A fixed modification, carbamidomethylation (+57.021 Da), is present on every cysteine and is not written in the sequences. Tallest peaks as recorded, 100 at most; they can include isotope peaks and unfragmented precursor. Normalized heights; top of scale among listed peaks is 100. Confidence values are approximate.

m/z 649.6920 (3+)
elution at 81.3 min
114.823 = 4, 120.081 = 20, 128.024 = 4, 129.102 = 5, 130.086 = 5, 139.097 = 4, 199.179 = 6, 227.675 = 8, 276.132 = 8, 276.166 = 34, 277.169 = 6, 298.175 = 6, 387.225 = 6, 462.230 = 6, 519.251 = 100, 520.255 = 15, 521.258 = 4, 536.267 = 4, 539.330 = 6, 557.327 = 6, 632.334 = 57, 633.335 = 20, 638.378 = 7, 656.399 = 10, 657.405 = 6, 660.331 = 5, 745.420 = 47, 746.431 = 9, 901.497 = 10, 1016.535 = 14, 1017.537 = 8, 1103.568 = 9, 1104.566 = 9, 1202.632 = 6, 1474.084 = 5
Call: TTIAGLVFQDGVILGADTR [99%]
Mods: none; Molecular formula: C86H143N23O28; Monoisotopic mass: 1946.0473 Da; Explained intensity: 86%; Source protein: Proteasome subunit beta type-10 (PSMB10, P40306); Precursor neutral mass: 1946.054 Da; Cleavage: one end was not made by the enzyme
Fragment annotation: 120.081 is Imm-F, 276.132 is internal FQ, 276.166 is y2, 277.169 is y2 isotope, 298.175 is b3-H2O, 387.225 is b4, 462.230 is y4, 519.251 is y5, 520.255 is y5 isotope, 521.258 is y5 2nd isotope, 557.327 is b6, 632.334 is y6, 633.335 is y6 isotope, 638.378 is b7-H2O, 656.399 is b7, 657.405 is b7 isotope, 745.420 is y7, 901.497 is y9, 1016.535 is y10, 1017.537 is y10 isotope, 1103.568 is b11, 1104.566 is b11 isotope, 1202.632 is b12

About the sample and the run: The sample material stems from Homo sapiens. The sample: material: colon biopsy tissue; clinical group: severe ulcerative colitis; treatment: none (no infliximab history). Digestion protease: trypsin. Fragmentation was carried out by HCD, with Orbitrap Exploris 480 as the instrument.